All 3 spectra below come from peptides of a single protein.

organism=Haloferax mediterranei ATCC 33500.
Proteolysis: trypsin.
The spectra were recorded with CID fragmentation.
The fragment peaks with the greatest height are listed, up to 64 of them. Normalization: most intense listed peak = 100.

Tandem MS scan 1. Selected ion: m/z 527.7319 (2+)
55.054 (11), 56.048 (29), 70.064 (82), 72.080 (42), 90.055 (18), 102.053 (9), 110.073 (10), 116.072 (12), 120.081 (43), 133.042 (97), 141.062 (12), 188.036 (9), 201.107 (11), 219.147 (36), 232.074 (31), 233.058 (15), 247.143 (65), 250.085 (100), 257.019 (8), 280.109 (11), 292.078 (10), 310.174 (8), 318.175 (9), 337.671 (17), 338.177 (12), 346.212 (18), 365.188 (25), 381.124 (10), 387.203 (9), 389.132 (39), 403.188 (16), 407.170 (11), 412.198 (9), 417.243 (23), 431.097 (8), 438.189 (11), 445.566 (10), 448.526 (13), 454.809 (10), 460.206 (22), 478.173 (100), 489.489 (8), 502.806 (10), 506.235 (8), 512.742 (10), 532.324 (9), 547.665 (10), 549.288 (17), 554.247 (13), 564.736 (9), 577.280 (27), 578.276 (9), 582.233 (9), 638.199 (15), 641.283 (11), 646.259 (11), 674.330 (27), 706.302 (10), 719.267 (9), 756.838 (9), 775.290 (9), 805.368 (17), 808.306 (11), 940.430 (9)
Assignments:
y1 +A 90.06
y2 +C[+57.0215] 250.09
y3 +M 381.12
y4 +P 478.17
y5 +C[+57.0215] 638.20
y7 +VA 808.31
b2 +FV 247.14
b3 +V 346.21
b4 +A 417.24
b5 +C[+57.0215] 577.28
b6 +P 674.33
b7 +M 805.37
y2-H2O 232.07
a2 219.15
internal MC[+57.0215] 292.08
internal C[+57.0215]PM 389.13
imm(P) 70.06
imm(V) 72.08
imm(F) 120.08
imm(C(cam)) 133.04
Peptide: FVVAC[+57.0215]PMC[+57.0215]A (99%)

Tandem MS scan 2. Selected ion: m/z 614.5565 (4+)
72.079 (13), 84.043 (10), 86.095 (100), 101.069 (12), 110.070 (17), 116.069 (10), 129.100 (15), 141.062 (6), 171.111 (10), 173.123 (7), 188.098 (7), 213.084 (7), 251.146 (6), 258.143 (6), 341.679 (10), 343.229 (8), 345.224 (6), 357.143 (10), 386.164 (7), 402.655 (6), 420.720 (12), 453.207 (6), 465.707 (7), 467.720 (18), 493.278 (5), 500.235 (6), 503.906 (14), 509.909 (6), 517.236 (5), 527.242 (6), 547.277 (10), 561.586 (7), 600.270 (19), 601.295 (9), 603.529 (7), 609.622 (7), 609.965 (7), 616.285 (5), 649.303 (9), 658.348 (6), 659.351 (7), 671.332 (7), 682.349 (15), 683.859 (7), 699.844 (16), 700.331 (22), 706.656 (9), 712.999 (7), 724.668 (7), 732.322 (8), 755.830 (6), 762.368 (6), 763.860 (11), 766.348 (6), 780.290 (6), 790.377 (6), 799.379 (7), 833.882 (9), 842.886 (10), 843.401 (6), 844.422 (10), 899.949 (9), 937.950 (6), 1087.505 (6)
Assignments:
y3 +LGR 345.22
y6 +PCH 682.35
y6++ 341.68
y8++ +HD 467.72
y11++ +VTY 649.30
y12++ +T 699.84
y13++ +Q 763.86
y14++ +A 799.38
y15++ +S 842.89
y20+++ 724.67
y21+++ +L 762.37
b2 +LG 171.11
b7 658.35
y14-H2O++ 790.38
y15-H2O++ 833.88
internal GLS 258.14
imm(V) 72.08
imm(E-H2O) 84.04
imm(L/I) 86.10
imm(H) 110.07
Peptide: LGLSGTELSAQTVTYHDPCHLGR (99%)

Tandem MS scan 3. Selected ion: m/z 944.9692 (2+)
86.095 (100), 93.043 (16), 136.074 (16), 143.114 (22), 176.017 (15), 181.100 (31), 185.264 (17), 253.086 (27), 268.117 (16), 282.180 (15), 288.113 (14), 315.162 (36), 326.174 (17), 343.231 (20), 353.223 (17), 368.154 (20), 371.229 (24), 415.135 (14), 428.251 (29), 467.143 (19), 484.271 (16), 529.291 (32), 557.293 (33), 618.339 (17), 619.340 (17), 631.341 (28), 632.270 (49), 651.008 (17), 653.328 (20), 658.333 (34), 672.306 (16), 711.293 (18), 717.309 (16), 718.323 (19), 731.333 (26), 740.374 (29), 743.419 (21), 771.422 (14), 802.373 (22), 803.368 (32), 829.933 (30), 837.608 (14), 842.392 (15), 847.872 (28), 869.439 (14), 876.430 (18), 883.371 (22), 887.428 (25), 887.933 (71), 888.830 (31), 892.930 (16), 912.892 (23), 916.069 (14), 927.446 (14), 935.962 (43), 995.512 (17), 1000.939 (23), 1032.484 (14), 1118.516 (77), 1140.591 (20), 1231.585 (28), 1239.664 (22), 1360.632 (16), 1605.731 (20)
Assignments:
y3 +HDP 368.15
y5 +TY 632.27
y6 +V 731.33
y10 1118.52
y11 +L 1231.59
y12 +E 1360.63
y15 +SGT 1605.73
y15++ 803.37
b4 371.23
b5 +G 428.25
b6 +T 529.29
b7 +E 658.33
b8 +L 771.42
b16++ 829.93
b17++ +D 887.43
y12-NH3++ 672.31
b4-H2O 353.22
b12-H2O 1140.59
b13-H2O 1239.66
a4 343.23
p-H2O++ 935.96
internal GLSG 315.16
imm(L/I) 86.10
imm(Y) 136.07
Peptide: LGLSGTELSAQTVTYHDP (99%)

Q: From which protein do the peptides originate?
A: 4Fe-4S dicluster domain-containing protein (hdrD, I3R150).

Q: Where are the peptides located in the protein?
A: LGLSGTELSAQTVTYHDP (558-575), LGLSGTELSAQTVTYHDPCHLGR (558-580), FVVACPMCA (650-658).

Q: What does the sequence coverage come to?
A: They cover 5% of the protein, 32 of its 704 residues.